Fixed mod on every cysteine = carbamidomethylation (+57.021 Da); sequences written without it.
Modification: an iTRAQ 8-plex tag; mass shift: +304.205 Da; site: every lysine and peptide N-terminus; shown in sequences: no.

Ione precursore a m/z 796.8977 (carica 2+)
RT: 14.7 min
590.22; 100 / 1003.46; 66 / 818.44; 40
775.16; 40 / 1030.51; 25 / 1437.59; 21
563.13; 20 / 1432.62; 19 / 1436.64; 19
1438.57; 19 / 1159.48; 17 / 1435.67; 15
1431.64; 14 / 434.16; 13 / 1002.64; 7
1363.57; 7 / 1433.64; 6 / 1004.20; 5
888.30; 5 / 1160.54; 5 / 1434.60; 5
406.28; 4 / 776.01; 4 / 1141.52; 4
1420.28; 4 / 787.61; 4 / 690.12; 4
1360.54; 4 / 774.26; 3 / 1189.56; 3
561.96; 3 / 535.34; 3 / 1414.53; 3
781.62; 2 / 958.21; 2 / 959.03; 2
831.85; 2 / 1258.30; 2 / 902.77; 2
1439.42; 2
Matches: {"EEPDIDWSAAR": 0.99}
Monoisotopic mass: 1591.7785 Da | Mass error: +1.5 ppm | Species: Saccharomyces cerevisiae | Neutral mass: 1591.781 Da
Explained peaks: 406.28: a1 | 434.16: b1 | 535.34: a2 | 563.13: b2 | 590.22: y5 | 775.16: b4 | 776.01: b4 M+1 | 818.44: y7 | 888.30: b5 | 1003.46: b6 | 1030.51: y9 | 1141.52: y10-H2O | 1159.48: y10 | 1160.54: y10 M+1 | 1189.56: b7

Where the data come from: The sample is from Saccharomyces cerevisiae. Digestion was done with trypsin. Method used for fragmentation: CID. Fragment masses are of low resolution, good to about 0.5 m/z.